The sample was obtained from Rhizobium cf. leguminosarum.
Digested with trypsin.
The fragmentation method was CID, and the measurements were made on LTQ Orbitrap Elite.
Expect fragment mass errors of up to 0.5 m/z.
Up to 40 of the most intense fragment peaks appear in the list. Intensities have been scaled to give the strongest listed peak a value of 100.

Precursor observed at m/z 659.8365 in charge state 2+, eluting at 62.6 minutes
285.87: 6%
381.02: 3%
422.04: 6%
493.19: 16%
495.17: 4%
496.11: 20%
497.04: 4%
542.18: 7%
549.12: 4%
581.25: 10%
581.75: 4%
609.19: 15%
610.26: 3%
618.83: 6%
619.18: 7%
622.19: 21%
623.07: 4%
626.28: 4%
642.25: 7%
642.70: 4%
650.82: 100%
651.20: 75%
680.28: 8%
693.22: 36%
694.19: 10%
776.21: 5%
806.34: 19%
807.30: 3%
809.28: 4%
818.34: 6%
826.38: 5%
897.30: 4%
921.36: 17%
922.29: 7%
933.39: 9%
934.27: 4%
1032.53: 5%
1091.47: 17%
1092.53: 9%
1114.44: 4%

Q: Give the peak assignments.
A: 422.04 y3; 493.19 y4; 622.19 y5; 693.22 y6; 806.34 y7; 921.36 y8; 1091.47 y10; 626.28 b6; 826.38 b8; 897.30 b9; 381.02 b4-NH3; 495.17 b5-H2O; 496.11 b5-NH3; 609.19 b6-NH3; 680.28 b7-NH3; 809.28 b8-NH3; 650.82 precursor-H2O^2+; 497.04 b5-NH3 isotope; 610.26 b6-NH3 isotope; 623.07 y5 isotope; 694.19 y6 isotope; 807.30 y7 isotope; 922.29 y8 isotope; 1092.53 y10 isotope

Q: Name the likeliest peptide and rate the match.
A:
- QVGLDIAEAM[+15.9949]QK - 99%

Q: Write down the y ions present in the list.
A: y3, y4, y5, y6, y7, y8 and y10.

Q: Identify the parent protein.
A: Chaperonin GroEL (groEL, B5ZRD6, Rhizobium leguminosarum), residues 157 to 168 (other genes whose proteins hold it: 1).

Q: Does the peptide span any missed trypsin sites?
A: Count: 0.

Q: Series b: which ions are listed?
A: b6, b8 and b9.